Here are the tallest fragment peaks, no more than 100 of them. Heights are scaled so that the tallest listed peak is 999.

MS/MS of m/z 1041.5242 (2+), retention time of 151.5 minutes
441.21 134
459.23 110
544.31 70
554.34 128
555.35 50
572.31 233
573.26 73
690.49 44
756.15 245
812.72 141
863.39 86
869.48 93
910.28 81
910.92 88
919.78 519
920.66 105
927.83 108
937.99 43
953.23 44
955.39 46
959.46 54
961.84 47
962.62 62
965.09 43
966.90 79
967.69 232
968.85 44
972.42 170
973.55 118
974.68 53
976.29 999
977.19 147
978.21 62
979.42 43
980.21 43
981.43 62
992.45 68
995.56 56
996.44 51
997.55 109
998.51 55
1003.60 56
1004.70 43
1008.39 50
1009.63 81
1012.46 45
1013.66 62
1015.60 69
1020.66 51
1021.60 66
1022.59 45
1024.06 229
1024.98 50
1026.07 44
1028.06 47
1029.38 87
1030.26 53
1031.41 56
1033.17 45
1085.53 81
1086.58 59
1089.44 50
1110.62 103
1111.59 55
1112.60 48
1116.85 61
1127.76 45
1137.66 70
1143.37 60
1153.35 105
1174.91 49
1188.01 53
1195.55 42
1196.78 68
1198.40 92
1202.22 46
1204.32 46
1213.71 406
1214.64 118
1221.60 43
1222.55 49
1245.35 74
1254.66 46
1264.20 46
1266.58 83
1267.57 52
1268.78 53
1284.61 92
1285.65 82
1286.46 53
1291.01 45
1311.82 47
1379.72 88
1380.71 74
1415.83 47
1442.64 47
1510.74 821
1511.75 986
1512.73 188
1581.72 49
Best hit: N[Deamidated]LTEIPEAQIHEGFQELL - fairly confident, 95%
Molecular formula: C93H144N22O32; Theoretical neutral mass: 2081.0317 Da; Mass error: +1.0 ppm; Matched intensity: 48%; Bond coverage: 9 of 17; From protein: Alpha-1-antitrypsin (SERPINA1, P01009); Protein positions: 107-124; Species: Homo sapiens; Measured neutral mass: 2081.034 Da; Stretches of unproven order: N1-L2, T3-E4, P6-E7, H11-E16
Identified fragments: 441.21 b4-H2O, 459.23 b4, 544.31 a5, 554.34 b5-H2O, 572.31 b5, 573.26 b5 isotope, 756.15 y13 2+, 812.72 y14 2+, 869.48 b8, 919.78 b16 2+, 927.83 y16 2+, 972.42 y8, 973.55 y8 isotope, 976.29 b17 2+, 997.55 b9, 998.51 b9 isotope, 1085.53 y9, 1086.58 y9 isotope, 1110.62 b10, 1111.59 b10 isotope, 1195.55 y10-H2O, 1213.71 y10, 1214.64 y10 isotope, 1266.58 y11-H2O, 1284.61 y11, 1285.65 y11 isotope, 1510.74 y13

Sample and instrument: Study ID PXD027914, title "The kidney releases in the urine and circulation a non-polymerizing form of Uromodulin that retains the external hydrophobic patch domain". The origin of the sample is Homo sapiens. For digestion, chymotrypsin was used. Fragmentation mode: CID. MS2 resolution: low (0.5 m/z tolerance).